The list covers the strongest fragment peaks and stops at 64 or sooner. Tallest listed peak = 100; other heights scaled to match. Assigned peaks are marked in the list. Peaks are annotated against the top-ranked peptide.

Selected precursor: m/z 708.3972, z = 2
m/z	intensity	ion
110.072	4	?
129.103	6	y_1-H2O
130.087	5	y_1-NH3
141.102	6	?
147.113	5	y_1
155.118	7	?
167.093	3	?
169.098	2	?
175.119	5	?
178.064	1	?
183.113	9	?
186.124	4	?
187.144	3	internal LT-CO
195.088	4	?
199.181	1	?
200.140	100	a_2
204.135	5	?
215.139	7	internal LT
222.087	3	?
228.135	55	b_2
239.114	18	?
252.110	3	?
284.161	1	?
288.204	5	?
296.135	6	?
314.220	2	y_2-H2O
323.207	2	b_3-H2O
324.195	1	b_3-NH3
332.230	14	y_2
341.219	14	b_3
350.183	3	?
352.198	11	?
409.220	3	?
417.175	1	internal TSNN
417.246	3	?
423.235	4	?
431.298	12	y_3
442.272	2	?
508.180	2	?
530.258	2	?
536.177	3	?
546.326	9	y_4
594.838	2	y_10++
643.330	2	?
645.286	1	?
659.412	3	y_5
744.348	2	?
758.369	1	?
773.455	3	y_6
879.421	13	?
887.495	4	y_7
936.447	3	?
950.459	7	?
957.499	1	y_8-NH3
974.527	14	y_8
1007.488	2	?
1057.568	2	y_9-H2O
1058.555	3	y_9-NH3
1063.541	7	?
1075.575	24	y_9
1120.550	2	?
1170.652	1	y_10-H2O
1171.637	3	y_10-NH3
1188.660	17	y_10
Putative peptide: NILTSNNIDVK(+57.02)K
P(correct): 0.75
Measured neutral mass: 1414.780 Da

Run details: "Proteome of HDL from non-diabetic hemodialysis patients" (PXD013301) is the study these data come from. This sample is of Homo sapiens origin. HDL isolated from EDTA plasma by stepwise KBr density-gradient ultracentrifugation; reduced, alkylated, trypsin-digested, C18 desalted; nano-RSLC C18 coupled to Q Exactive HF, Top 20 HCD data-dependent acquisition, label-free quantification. Sample conditions: material: HDL from plasma; clinical group: hemodialysis, non-diabetic. The proteins were cleaved with trypsin.